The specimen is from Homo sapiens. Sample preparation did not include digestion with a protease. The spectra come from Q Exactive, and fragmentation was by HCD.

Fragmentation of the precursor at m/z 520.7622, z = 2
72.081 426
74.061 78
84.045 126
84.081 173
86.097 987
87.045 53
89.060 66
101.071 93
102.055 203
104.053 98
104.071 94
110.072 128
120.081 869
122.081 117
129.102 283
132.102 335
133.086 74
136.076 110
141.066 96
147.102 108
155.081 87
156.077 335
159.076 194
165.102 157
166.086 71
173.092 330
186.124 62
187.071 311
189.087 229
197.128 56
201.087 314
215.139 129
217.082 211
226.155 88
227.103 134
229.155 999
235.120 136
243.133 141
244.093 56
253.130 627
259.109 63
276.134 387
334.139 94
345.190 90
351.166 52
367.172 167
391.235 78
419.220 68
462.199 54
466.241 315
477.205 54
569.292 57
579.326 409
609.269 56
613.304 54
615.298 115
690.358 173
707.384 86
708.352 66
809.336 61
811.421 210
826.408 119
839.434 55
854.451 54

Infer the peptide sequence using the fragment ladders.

The precursor ion at m/z 520.7622 carries charge 2+, so its neutral mass is 1039.510 Da.

The y series goes from the C-terminus, and its starting value is water plus a proton (19.018):
y1 156.077: +137.059 = H
y2 253.130: +97.053 = P
y3 367.172: +114.042 = N
y4 466.241: +99.069 = V
y5 579.326: +113.085 = L/I
y6 707.384: +128.058 = Q
y7 854.451: +147.067 = F
Mass difference, last y ion to MH+: 186.07 = maybe W, or A + D, or E + G; order not shown

b ladder from the N-terminus, baseline proton = 1.007:
b? 187.071: +186.064 = maybe W, or A + D, or E + G; order not shown
b? 334.139: +147.068 = F
b? 462.199: +128.060 = Q

What the steps support is <186.064>FQLVNPH; they leave the rest open. L = Leu or Ile.

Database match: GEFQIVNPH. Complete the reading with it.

Gap 186.064 -> GE (186.064)
Total: 1039.509 Da calculated, 1039.510 Da from the precursor.

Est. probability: 99%
Fragment assignments: 156.077 y1; 253.130 y2; 367.172 y3; 466.241 y4; 579.326 y5; 707.384 y6; 854.451 y7; 187.071 b2; 334.139 b3; 462.199 b4; 235.120 y2-H2O; 690.358 y6-NH3; 419.220 y7-NH3++; 159.076 a2; 276.134 internal FQ; 72.081 immonium V; 84.045 immonium E-H2O; 86.097 immonium L/I; 101.071 immonium Q; 102.055 immonium E; 110.072 immonium H; 120.081 immonium F